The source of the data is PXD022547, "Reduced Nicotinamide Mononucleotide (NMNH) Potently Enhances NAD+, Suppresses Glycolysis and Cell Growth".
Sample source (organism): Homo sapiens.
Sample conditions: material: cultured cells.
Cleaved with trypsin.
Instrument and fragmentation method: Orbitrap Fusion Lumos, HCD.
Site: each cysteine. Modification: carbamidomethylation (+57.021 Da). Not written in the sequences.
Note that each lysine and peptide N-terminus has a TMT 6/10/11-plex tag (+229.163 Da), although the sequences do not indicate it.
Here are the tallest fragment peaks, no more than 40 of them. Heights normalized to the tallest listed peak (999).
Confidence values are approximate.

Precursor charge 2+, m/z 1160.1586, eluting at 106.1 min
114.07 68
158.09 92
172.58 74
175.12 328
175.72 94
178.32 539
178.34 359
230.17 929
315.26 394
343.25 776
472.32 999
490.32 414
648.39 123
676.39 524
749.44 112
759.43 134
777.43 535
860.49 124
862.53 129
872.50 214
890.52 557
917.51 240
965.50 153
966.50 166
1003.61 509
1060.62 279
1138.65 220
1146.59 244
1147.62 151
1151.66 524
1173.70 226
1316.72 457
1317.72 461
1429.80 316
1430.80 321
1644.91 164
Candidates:
1. LFGETILGLTQGSVSDLLAR (0.99)
Molecular formula: C101[13C]4H176N25[15N]O32 | Theoretical neutral mass: 2318.3049 Da | Cleavages seen: 12 of 19 | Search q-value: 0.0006 | Source protein: Homeobox protein cut-like 1 (CUX1, P39880) | Position in protein: 1148-1167 | Taxon: Homo sapiens | Precursor neutral mass: 2318.303 Da
Fragment assignments: y1-NH3 at 158.09, y1 at 175.12, whole tag at 230.17, a1 at 315.26, b1 at 343.25, y4 at 472.32, b2 at 490.32, a4 at 648.39, b4 at 676.39, a5 at 749.44, b5-H2O at 759.43, b5 at 777.43, y8 at 860.49, b6-H2O at 872.50, b6 at 890.52, y9 at 917.51, b7 at 1003.61, b8 at 1060.62, y11 at 1146.59, parent-NH3++ at 1151.66, b9 at 1173.70, y13 at 1316.72, y13 isotope at 1317.72, y14 at 1429.80, y14 isotope at 1430.80